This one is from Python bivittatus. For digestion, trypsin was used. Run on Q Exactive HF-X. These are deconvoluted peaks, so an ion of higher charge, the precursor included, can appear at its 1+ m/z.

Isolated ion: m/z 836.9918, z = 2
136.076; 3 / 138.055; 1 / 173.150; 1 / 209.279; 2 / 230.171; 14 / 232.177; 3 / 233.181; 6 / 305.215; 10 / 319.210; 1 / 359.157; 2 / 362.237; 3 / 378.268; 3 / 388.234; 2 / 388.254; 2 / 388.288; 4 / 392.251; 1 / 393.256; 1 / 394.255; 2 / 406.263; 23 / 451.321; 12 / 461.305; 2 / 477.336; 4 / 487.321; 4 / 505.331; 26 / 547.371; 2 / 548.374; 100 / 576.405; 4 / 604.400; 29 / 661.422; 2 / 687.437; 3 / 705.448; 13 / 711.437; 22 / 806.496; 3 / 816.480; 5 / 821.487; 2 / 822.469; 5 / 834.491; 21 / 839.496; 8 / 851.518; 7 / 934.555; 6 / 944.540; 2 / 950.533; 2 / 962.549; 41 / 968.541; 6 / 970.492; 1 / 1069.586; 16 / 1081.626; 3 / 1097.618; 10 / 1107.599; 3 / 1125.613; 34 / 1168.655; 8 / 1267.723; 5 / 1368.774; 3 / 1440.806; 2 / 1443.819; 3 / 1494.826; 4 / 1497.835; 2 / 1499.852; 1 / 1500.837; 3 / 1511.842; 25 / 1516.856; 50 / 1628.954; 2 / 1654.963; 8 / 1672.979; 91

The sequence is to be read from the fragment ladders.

Precursor m/z = 836.9918, charge = 2+, neutral mass = 1671.969 Da.

We read the y series from the C-terminus, starting from water plus a proton (19.018):
y1 451.321: +432.303 = K(+304.21)
y2 548.374: +97.053 = P
y3 711.437: +163.063 = Y
y4 839.496: +128.059 = Q
y5 968.541: +129.045 = E
y6 1069.586: +101.045 = T
y7 1168.655: +99.069 = V
y8 1267.723: +99.068 = V
The gap from the last y ion to the whole peptide (MH+) is 405.25, which corresponds to T with the terminal +304.21

The b series goes from the N-terminus, and its starting value is a proton (1.007):
b1 406.263: +405.256 = T with the terminal +304.21
b2 505.331: +99.068 = V
b3 604.400: +99.069 = V
b4 705.448: +101.048 = T
b5 834.491: +129.043 = E
b6 962.549: +128.058 = Q
b7 1125.613: +163.064 = Y
From the final b ion to the whole peptide (MH+ minus water): 529.35 = perhaps K(+304.21) + P (order unknown)

We match the spectrum to (+304.21)-TVVTEQYPK(+304.21), calculated mass 1671.969 Da.

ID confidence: 0.99
Matched peaks: {"immonium Y": 136.076, "intact tag": 305.215, "internal TEQ": 359.157, "a_1": 378.268, "b_1": 406.263, "y_1": 451.321, "a_2": 477.336, "b_2-H2O": 487.321, "b_2": 505.331, "y_2": 548.374, "a_3": 576.405, "b_3": 604.400, "b_4-H2O": 687.437, "b_4": 705.448, "y_3": 711.437, "a_5": 806.496, "b_5-H2O": 816.480, "y_4-H2O": 821.487, "y_4-NH3": 822.469, "b_5": 834.491, "y_4": 839.496, "a_6": 934.555, "b_6-H2O": 944.540, "y_5-H2O": 950.533, "b_6": 962.549, "y_5": 968.541, "y_6": 1069.586, "a_7": 1097.618, "b_7-H2O": 1107.599, "b_7": 1125.613, "y_7": 1168.655, "y_8": 1267.723, "p": 1672.979}